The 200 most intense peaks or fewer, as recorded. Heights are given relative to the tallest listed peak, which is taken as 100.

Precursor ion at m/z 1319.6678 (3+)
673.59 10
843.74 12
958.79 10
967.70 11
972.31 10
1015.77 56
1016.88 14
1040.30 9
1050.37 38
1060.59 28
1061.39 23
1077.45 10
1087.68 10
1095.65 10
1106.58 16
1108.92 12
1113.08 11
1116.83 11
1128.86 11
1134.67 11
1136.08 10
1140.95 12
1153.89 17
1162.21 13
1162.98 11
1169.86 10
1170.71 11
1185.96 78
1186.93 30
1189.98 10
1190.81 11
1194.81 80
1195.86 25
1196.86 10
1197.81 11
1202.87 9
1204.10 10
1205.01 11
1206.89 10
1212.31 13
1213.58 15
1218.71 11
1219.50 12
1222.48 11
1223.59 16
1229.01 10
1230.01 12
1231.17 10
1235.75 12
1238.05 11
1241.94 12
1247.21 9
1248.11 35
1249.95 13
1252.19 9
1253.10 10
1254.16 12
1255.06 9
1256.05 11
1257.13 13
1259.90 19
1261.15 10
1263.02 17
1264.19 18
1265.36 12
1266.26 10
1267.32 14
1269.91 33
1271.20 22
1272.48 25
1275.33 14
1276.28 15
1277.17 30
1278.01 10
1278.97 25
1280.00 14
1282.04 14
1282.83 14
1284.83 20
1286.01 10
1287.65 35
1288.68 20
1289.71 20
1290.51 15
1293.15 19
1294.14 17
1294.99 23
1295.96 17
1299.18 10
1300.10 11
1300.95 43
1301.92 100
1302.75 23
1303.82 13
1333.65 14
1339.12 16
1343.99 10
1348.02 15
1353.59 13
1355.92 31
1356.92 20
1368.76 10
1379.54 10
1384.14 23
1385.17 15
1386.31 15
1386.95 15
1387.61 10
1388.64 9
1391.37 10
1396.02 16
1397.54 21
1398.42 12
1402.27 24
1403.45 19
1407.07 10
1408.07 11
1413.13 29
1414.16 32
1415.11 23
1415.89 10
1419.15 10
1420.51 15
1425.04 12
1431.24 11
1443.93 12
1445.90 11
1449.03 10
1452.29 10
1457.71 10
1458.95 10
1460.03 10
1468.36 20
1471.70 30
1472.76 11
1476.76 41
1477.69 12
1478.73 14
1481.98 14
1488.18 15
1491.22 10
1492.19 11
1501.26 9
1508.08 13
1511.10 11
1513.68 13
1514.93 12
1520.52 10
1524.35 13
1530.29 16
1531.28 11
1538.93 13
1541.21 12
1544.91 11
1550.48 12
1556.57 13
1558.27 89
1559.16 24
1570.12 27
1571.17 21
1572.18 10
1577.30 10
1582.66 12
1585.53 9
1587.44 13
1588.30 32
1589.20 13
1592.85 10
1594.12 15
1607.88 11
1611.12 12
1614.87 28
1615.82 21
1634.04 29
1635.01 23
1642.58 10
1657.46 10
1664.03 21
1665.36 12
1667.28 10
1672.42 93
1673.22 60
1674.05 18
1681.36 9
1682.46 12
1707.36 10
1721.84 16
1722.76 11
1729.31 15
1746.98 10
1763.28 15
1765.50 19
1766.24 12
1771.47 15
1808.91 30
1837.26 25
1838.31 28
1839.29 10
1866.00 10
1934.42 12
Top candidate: LNLSSVDLYQLHWPGIWGN[Deamidated]EGYLDGLGDAVEQGLVK
ID confidence: 70%
Alternative assignments: none close
Measured neutral mass: 3955.982 Da
Peak assignments: 673.59: y6, 843.74: y8, 958.79: y9, 1015.77: y10, 1016.88: y10 iso1, 1116.83: b10-NH3, 1128.86: y11, 1185.96: y12, 1186.93: y12 iso1, 1194.81: y23++, 1287.65: y24++, 1300.95: y13, 1355.92: a12 or y25++, 1386.95: b24++, 1396.02: y14-H2O, 1413.13: y26++, 1414.16: y14, 1415.11: y14 iso1, 1476.76: y27++, 1570.12: b13, 1571.17: b13 iso1, 1634.04: y16, 1635.01: y16 iso1, 1672.42: y30++, 1808.91: y33++, 1837.26: b16, 1838.31: b16 iso1

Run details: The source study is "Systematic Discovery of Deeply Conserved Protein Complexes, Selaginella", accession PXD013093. The sample under study is from Selaginella moellendorffii. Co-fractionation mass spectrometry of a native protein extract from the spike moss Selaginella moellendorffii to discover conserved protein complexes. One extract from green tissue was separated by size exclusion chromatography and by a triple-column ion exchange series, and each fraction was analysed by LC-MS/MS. Conditions of this sample: run type: fraction series; material: green tissue; extract: native protein extract, size exclusion chromatography; fraction: SEC fraction 23. Proteolysis was carried out with trypsin. Tandem mass spectra were obtained on Orbitrap Fusion Lumos. Fragment masses are of low resolution, good to about 0.5 m/z.